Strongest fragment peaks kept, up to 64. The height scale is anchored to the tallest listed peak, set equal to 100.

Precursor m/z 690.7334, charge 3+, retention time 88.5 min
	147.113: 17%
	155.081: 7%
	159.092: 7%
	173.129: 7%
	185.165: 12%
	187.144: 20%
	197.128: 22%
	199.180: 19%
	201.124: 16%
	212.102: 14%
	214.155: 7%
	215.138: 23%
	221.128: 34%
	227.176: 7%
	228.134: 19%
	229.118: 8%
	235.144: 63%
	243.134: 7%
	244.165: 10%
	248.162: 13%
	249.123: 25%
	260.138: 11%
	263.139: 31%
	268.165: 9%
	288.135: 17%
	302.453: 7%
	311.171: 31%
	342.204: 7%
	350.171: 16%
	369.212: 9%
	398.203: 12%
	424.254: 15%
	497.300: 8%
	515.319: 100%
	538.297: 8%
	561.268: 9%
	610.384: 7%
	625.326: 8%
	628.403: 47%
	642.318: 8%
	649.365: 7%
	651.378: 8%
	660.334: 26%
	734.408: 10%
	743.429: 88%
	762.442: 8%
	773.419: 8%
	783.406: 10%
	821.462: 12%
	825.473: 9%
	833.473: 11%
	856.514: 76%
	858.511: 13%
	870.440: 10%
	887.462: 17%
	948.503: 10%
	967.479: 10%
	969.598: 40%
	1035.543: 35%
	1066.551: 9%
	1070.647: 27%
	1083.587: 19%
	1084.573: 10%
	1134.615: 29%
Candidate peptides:
1) VYSPNVLNLTLIDLPGLTK | high
Mods: none
Error: +0.5 ppm
Explained intensity: 72%
Cleavages seen: 14 of 18
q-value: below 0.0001
Measured neutral mass: 2069.178 Da
Annotation: 147.113 is y1, 248.162 is y2, 515.319 is y5, 628.403 is y6, 743.429 is y7, 856.514 is y8, 969.598 is y9, 1070.647 is y10, 263.139 is b2, 350.171 is b3, 561.268 is b5, 660.334 is b6, 773.419 is b7, 887.462 is b8, 201.124 is y4-NH3++, 642.318 is b6-H2O, 870.440 is b8-NH3, 1083.587 is b10-H2O, 1084.573 is b10-NH3, 235.144 is a2, 155.081 is internal PG, 187.144 is internal LT-CO, 197.128 is internal LT-H2O, 199.180 is internal LI-CO, 212.102 is internal PN, 215.138 is internal LT, 227.176 is internal LI, 228.134 is internal LN, 229.118 is internal ID, 268.165 is internal LPG, 311.171 is internal PNV, 342.204 is internal LID, 369.212 is internal PGLT, 398.203 is internal SPNV, 424.254 is internal PNVL, 538.297 is internal PNVLN, 651.378 is internal PNVLNL

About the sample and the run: Organism: Nasonia vitripennis. Proteins were proteolysed with trypsin. Source instrument: Q Exactive HF.